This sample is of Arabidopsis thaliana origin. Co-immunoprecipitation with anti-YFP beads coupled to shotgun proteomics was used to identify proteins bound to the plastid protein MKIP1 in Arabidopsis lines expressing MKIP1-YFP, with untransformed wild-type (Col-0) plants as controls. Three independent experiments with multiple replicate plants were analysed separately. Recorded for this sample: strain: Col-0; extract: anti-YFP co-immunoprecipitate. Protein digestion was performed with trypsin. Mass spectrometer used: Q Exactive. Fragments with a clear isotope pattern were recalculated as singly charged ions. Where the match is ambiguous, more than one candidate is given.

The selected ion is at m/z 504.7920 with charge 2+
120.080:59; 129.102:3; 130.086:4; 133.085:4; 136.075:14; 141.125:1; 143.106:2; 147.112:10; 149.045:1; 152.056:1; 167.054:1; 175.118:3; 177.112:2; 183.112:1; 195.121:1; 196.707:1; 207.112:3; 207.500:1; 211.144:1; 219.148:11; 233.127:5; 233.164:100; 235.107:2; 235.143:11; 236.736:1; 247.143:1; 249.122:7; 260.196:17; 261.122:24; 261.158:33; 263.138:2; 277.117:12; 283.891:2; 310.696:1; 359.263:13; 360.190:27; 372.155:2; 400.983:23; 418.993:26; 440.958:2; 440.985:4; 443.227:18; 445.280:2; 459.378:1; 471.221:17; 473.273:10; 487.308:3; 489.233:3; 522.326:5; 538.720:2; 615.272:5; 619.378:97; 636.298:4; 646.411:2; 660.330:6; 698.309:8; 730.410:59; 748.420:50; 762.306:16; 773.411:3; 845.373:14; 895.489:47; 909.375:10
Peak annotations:
147.11,y1
260.20,y2
359.26,y3
522.33,y4
619.38,y5
748.42,y6
895.49,y7
261.16,b2
129.10,y1-H2O
130.09,y1-NH3
730.41,y6-H2O
233.16,a2
233.13,internal PY-CO
235.14,internal YV-CO
249.12,internal FE-CO
261.12,internal PY
263.14,internal YV
277.12,internal FE
360.19,internal PYV
473.27,internal PYVI
489.23,internal EPYV
120.08,immonium F
136.08,immonium Y
Match: LFEPYVIK
Certainty: near certain
Calculated monoisotopic mass: 1007.5692 Da
Precursor error: +0.3 ppm
Intensity explained: 74%
Backbone bonds with an ion: 7 of 7
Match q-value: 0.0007
Neutral mass: 1007.569 Da
Order not shown by the fragments: none